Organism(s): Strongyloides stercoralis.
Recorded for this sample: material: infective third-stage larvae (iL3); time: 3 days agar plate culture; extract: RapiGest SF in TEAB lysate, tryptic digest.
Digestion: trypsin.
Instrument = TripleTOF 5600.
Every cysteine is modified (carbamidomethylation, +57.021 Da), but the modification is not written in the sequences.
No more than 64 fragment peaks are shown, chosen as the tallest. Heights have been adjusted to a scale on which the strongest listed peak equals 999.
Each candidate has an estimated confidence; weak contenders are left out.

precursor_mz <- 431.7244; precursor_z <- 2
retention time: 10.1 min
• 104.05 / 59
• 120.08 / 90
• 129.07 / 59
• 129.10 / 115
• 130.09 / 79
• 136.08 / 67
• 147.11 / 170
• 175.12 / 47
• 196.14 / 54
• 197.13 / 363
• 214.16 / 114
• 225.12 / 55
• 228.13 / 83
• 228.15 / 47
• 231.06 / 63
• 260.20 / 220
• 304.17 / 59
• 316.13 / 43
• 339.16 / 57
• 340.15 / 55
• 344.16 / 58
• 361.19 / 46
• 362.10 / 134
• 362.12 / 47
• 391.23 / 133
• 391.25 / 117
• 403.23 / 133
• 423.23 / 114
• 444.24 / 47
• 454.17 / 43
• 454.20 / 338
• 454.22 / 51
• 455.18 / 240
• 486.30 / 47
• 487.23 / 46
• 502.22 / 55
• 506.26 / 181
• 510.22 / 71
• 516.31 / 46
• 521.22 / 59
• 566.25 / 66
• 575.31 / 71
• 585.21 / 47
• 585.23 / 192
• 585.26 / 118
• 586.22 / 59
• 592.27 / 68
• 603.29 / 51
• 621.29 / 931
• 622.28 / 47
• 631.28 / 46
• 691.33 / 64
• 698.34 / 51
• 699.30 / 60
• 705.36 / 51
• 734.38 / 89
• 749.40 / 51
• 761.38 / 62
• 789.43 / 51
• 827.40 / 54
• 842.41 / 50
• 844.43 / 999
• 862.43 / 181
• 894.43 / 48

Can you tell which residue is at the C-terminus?
Lysine, K.

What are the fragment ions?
{"147.11": "y1", "260.20": "y2", "391.23": "y3", "506.26": "y4", "621.29": "y5", "734.38": "y6", "129.10": "y1-H2O", "130.09": "y1-NH3", "603.29": "y5-H2O", "225.12": "b2-NH3", "339.16": "b3-H2O", "340.15": "b3-NH3", "454.20": "b4-H2O", "455.18": "b4-NH3", "585.23": "b5-H2O", "586.22": "b5-NH3", "699.30": "b6-NH3", "214.16": "a2", "862.43": "precursor", "362.10": "internal DDM", "104.05": "M immonium"}

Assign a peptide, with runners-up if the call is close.
1) QIDDMIK - confident

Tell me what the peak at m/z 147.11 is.
That's y1 at m/z 147.11, in other words the last residue (K), charge 1+.

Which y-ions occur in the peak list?
y1, y2, y3, y4, y5 and y6.

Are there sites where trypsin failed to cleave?
It has none.